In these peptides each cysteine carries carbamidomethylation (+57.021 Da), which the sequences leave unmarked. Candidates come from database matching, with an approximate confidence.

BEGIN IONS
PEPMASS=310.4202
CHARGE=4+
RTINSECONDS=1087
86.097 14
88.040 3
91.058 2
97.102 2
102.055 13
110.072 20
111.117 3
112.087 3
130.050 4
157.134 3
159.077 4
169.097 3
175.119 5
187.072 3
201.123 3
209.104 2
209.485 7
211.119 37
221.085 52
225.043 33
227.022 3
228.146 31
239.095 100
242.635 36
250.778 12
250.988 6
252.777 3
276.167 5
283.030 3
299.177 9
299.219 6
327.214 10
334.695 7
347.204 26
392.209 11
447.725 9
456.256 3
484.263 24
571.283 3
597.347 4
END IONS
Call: ARVEDALHATR
Est. probability: 0.99
Mass error: -0.8 ppm
Matched intensity: 55%
Backbone bonds with an ion: 9 of 10
Protein match: Chaperonin GroEL (groEL, Q0KDR7)
Protein positions: 394-404
Species: Cupriavidus necator
Residues whose order the peaks leave open: A1-R2
Identified fragments: [(86.097, "imm. L/I"), (88.040, "imm. D"), (102.055, "imm. E"), (110.072, "imm. H"), (112.087, "imm. R-NH3"), (159.077, "int(DA-CO)"), (175.119, "y1+"), (187.072, "int(DA)"), (209.104, "int(HA)"), (211.119, "b2-NH3+"), (228.146, "b2+"), (242.635, "y4++"), (276.167, "y2+"), (299.177, "y5++"), (299.219, "a3+"), (327.214, "b3+"), (334.695, "y6++"), (347.204, "y3+"), (392.209, "y7++"), (447.725, "y8-H2O++"), (456.256, "b4+"), (484.263, "y4+"), (571.283, "b5+"), (597.347, "y5+")]

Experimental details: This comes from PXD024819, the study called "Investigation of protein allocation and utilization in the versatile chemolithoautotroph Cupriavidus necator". Sample species: Cupriavidus necator H16. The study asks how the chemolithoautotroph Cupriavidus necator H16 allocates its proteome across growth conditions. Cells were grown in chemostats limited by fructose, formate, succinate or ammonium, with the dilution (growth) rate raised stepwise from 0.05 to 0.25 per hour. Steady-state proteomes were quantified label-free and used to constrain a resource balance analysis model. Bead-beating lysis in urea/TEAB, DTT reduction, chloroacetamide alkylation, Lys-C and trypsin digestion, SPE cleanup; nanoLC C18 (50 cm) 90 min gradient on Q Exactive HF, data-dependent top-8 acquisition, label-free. Sample conditions: strain: H16 (DSM 428); genome: GCA_000009285.2; material: whole cells; setting: chemostat steady state; medium: minimal medium, ammonium limitation (fructose carbon source); dilution rate: 0.20 per hour. Proteins were cut into peptides with trypsin. The measurements used Q Exactive HF as the mass spectrometer and HCD for fragmentation.